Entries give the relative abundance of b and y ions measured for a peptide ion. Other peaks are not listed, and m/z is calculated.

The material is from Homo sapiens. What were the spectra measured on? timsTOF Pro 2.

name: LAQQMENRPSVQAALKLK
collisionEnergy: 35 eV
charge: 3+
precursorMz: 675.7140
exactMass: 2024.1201
mzs: [260.197, 313.187, 388.292, 441.246, 501.376, 572.413, 605.885, 662.907, 727.428, 771.509, 792.948, 856.977, 921.007, 956.525, 957.609, 971.473, 1054.662, 1155.557, 1524.759]
intensities: [413, 353, 496, 225, 158, 75, 654, 999, 263, 180, 180, 330, 83, 579, 225, 75, 83, 263, 75]
annotation: ["y2", "b3", "y3", "b4", "y4", "y5", "y11(2+)", "y12(2+)", "y13(2+)", "y7", "y14(2+)", "y15(2+)", "y16(2+)", "y17(2+)", "y9", "b8", "y10", "b10", "b14"]

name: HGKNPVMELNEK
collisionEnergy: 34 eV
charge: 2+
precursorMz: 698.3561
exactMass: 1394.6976
mzs: [276.155, 323.183, 390.198, 437.226, 503.282, 632.325, 633.347, 763.365, 764.387, 893.430, 959.487, 1006.514, 1073.530, 1120.557, 1201.625, 1249.599, 1258.646]
intensities: [545, 999, 472, 636, 454, 381, 436, 200, 218, 454, 200, 436, 418, 182, 581, 309, 436]
annotation: ["y2", "b3", "y3", "b4", "y4", "y5", "b6", "y6", "b7", "b8", "y8", "b9", "y9", "b10", "y10", "b11", "y11"]

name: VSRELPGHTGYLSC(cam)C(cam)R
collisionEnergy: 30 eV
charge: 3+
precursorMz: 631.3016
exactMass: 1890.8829
mzs: [438.738, 489.262, 517.773, 577.247, 585.336, 654.285, 655.846, 695.296, 739.410, 915.381, 1016.429]
intensities: [484, 375, 328, 921, 937, 640, 999, 187, 983, 375, 484]
annotation: ["b8(2+)", "b9(2+)", "b10(2+)", "y9(2+)", "b5", "y11(2+)", "b12(2+)", "y5", "b7", "y7", "y8"]

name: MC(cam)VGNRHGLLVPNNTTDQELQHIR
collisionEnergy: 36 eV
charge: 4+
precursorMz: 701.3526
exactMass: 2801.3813
mzs: [288.203, 398.227, 425.262, 456.700, 462.257, 513.242, 553.320, 569.784, 570.294, 619.318, 666.405, 783.387, 795.447, 923.506, 946.005, 1038.533, 1138.561, 1139.580, 1237.629, 1468.714]
intensities: [413, 999, 293, 146, 893, 826, 706, 533, 599, 746, 906, 639, 480, 346, 280, 266, 746, 333, 280, 133]
annotation: ["y2", "y6(2+)", "y3", "b8(2+)", "y7(2+)", "b9(2+)", "y4", "b10(2+)", "y9(2+)", "b11(2+)", "y5", "y13(2+)", "y6", "y7", "y16(2+)", "y8", "b10", "y9", "b11", "y12"]

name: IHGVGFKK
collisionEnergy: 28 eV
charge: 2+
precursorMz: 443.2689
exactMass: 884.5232
mzs: [251.150, 275.208, 308.172, 464.262, 479.298, 578.366, 611.330, 635.388, 772.446]
intensities: [999, 638, 686, 541, 120, 445, 421, 554, 566]
annotation: ["b2", "y2", "b3", "b5", "y4", "y5", "b6", "y6", "y7"]